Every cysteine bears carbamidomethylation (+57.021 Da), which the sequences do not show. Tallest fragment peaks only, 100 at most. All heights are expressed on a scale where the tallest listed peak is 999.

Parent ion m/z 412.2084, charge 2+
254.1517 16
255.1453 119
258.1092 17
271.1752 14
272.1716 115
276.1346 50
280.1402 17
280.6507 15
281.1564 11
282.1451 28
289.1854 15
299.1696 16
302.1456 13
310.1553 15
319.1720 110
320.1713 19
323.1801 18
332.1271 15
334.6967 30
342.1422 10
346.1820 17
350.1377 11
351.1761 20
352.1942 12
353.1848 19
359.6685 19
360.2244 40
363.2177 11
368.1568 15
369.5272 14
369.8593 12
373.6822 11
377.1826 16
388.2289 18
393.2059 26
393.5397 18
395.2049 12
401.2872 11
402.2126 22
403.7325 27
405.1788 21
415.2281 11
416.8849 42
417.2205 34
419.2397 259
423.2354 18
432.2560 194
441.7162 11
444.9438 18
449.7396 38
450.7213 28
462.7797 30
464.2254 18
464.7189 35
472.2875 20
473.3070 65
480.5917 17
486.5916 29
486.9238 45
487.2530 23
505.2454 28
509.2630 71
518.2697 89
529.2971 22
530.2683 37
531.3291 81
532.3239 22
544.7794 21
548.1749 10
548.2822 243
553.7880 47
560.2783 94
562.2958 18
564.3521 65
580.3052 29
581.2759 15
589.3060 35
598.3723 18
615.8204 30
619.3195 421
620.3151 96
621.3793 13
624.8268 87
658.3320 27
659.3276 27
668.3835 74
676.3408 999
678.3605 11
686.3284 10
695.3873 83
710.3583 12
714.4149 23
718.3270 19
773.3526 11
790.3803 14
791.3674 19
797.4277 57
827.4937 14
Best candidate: FGAEFPR (confidence 99%)
Mods: none
Molecular formula: C39H54N10O10
Calculated monoisotopic mass: 822.4024 Da
Backbone bonds with an ion: 5 of 6
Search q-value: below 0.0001
Source protein: NADH-quinone oxidoreductase subunit B (nuoB, Q1D8S3)
Position in protein: 64-70
Taxon: Myxococcus xanthus
Stretches of unproven order: P6-R7
Fragment ions: 272.1716 = y(2), 419.2397 = y(3), 548.2822 = y(4), 619.3195 = y(5), 676.3408 = y(6), 276.1346 = b(3), 405.1788 = b(4), 255.1453 = y(2)-NH3, 402.2126 = y(3)-NH3, 530.2683 = y(4)-H2O, 658.3320 = y(6)-H2O, 377.1826 = a(4), 258.1092 = int. GAE
Another precursor seems to contribute: GLQVAAAHTEHVLGSR, charge 4, m/z 412.22; its peaks: 299.1696 = b(3), 319.1720 = y(3), 432.2560 = y(4), 668.3835 = y(6), 797.4277 = y(7)

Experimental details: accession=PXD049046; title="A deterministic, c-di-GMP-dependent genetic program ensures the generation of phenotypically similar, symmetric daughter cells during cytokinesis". The sample is from Myxococcus xanthus. Experimental condition: material: cells; treatment: biotin 100 µM and cephalexin 35 µg/ml; time: 4 h; medium: 1% CTT liquid medium; extract: streptavidin enrichment of biotinylated proteins, on-bead tryptic digest. Proteins were digested with trypsin. Which instrument and fragmentation? Orbitrap Exploris 480 and HCD.